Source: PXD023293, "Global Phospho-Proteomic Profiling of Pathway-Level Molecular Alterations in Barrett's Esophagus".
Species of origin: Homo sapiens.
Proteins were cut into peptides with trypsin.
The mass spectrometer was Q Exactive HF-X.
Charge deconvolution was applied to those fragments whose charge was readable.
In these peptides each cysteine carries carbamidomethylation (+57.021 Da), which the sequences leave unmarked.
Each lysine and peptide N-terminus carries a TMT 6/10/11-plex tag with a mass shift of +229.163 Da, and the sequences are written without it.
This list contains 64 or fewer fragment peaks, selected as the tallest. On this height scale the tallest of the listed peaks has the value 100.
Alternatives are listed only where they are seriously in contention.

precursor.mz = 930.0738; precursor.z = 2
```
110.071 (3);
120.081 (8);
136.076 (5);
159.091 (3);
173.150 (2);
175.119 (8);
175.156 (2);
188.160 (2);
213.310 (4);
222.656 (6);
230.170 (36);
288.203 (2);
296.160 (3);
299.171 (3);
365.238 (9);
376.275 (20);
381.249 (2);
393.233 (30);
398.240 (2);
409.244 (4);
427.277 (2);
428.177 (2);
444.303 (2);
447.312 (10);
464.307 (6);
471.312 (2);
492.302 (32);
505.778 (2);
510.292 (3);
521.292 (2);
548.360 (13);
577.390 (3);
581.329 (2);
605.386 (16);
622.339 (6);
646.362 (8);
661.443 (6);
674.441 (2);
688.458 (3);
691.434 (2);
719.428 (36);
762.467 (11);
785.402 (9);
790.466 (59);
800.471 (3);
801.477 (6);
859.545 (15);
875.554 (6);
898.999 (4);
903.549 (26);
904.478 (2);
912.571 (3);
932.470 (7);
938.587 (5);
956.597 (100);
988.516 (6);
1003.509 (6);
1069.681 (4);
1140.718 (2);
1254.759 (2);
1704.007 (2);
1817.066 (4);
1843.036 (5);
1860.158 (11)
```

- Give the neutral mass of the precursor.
  It comes to 1858.133 Da, via (m/z − 1.00728) × 2.

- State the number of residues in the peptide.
  13 residues long.

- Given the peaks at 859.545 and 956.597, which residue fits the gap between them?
  For a gap of 97.052, the match is proline (P), with residue mass 97.053.

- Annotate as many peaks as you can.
  376.275 [y1 +K], 447.312 [y2 +A], 548.360 [y3 +T], 661.443 [y4 +L], 859.545 [y6 +PT], 956.597 [y7 +P], 1069.681 [y8 +I], 1140.718 [y9 +A], 1254.759 [y10 +N], 393.233 [b1 +Y], 492.302 [b2 +V], 605.386 [b3 +I], 719.428 [b4 +N], 790.466 [b5 +A], 903.549 [b6 +I], 938.587 [y7-H2O], 365.238 [a1], 464.307 [a2], 577.390 [a3], 691.434 [a4], 762.467 [a5], 875.554 [a6], 296.160 [internal PPT], 299.171 [internal INA], 398.240 [internal VINA], 409.244 [internal IPPT], 510.292 [internal PPTLT], 581.329 [internal PPTLTA], 136.076 [Y immonium], 230.170 [whole tag]

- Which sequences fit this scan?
  1. YVINAIPPTLTAK, 0.99